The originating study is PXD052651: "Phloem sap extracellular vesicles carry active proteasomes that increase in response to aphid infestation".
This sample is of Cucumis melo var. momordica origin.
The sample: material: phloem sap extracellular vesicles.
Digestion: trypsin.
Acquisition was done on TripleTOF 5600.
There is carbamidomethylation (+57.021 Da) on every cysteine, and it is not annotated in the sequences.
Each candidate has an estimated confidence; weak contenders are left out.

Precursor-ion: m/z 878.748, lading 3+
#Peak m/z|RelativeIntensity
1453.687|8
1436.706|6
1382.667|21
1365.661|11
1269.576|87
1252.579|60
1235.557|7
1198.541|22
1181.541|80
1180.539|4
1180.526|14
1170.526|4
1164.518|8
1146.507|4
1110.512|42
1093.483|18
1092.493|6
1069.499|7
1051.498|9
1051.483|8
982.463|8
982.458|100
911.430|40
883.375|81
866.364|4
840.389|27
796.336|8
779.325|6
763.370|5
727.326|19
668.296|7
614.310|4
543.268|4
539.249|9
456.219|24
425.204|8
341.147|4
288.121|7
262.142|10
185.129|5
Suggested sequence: VHDDM[Oxidation]LLAASEALAAQVSQENYDK [99%]
Modifications: oxidation on M5; Formula: C111H176N30O42S; Calculated mass: 2633.2279 Da; Share of listed intensity explained: 93%; Bonds covered: 16 of 23; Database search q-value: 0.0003; Protein match: Malic enzyme (E6C27_scaffold82G003800, A0A5A7VH34); Taxon: Cucumis melo; Order taken from the database: V1-L7, D23-K24
Ions assigned:
y_2+	262.14
y_3+	425.20
y_4+	539.25
y_5+	668.30
y_6+	796.34
y_7+	883.38
y_8+	982.46
y_9+	1110.51
y_10+	1181.54
y_11+	1252.58
y_12+	1365.66
y_13+	1436.71
b_7+	840.39
b_8+	911.43
b_8++	456.22
b_9+	982.46
b_10+	1069.50
b_11+	1198.54
b_12+	1269.58
b_13+	1382.67
b_14+	1453.69
y_6-NH3+	779.33
y_7-NH3+	866.36
y_9-H2O+	1092.49
y_9-NH3+	1093.48
y_10-NH3+	1164.52
y_11-NH3+	1235.56
b_10-H2O+	1051.48
b_11-H2O+	1180.53
internal LA	185.13
internal ASE	288.12